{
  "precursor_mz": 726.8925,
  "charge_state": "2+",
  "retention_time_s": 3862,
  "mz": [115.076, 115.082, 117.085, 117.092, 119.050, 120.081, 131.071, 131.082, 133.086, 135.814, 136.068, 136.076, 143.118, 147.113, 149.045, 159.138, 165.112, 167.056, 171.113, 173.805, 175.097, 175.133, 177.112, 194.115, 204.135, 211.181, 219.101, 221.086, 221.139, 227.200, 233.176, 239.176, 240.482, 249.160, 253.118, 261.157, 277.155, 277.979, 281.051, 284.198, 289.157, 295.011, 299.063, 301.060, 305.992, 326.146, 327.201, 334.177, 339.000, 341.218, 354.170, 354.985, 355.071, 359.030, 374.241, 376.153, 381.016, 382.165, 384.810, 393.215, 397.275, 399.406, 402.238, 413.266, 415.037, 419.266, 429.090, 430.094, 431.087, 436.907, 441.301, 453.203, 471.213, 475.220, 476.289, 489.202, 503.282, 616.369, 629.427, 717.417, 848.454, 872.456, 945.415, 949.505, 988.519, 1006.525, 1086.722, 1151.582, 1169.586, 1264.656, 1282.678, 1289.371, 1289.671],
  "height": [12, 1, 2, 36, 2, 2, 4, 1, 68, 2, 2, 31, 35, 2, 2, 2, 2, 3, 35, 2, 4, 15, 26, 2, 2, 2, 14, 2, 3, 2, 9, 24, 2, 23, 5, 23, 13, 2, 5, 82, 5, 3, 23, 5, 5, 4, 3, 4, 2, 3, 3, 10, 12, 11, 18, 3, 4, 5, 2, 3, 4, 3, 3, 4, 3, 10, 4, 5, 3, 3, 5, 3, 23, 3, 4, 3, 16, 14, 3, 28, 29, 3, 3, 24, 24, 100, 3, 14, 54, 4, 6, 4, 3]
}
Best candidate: GILYGTMTLELGGK (0.99)
Modifications: none
Formula: C65H109N15O20S
Calculated mass: 1451.7694 Da
Error: +0.7 ppm
Matched intensity: 56%
Residues whose order the peaks leave open: G1-I2
Peak labels:
147.113	y1
204.135	y2
261.157	y3
374.241	y4
503.282	y5
616.369	y6
717.417	y7
848.454	y8
949.505	y9
1006.525	y10
1169.586	y11
1282.678	y12
171.113	b2
284.198	b3
988.519	y10-H2O
1151.582	y11-H2O
1264.656	y12-H2O
143.118	a2
249.160	internal LY-CO
277.155	internal LY
334.177	internal LYG
475.220	internal MTLE
136.076	imm Y

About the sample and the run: Species sampled: Homo sapiens. Digestion protease: trypsin. Tandem mass spectra were obtained by HCD.